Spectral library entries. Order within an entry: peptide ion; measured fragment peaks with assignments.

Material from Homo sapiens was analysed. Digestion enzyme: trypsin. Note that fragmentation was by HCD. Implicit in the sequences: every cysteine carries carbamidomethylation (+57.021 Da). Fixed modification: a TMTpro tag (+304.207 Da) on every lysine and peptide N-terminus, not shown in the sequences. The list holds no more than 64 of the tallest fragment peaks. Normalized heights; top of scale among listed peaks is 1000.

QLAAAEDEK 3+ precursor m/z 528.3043
110.071   111
115.087   91 int(AA-CO)
136.076   25
143.081   151 int(AA)
155.082   48
173.092   112 int(AE-CO)
175.119   59
181.061   80
194.648   23
199.071   76
201.087   160 int(AE)
203.121   23
203.143   25
214.119   20 int(AAA)
217.082   114 int(ED-CO)
217.140   52
226.165   23 y1++
227.066   117 int(ED-H2O)
227.753   20
230.171   97
232.178   24
233.180   43
245.077   104 int(ED)
272.124   25 int(AAE)
273.682   131
281.680   66 y2-H2O++
288.203   24
298.103   23 int(AED-H2O)
305.215   168 intact tag
309.201   370
316.114   80 int(AED)
322.243   24
323.226   23
344.719   78
388.289   96
405.279   74 a1
432.269   32
433.273   781 b1
450.318   26
451.320   766 y1
518.362   80 a2
545.357   37
546.357   1000 b2
562.352   139 y2-H2O
570.336   25
580.362   330 y2
589.401   75 a3
600.370   23 b3-NH3
616.395   34
617.394   977 b3
660.436   56 a4
677.379   39 y3-H2O
687.362   19
688.431   688 b4
695.389   461 y3
755.419   21
759.468   195 b5
788.412   20
806.421   97 y4-H2O
824.432   130 y4
888.511   24 b6
894.570   22
895.464   61 y5
966.509   27 y6
How sure: 0.99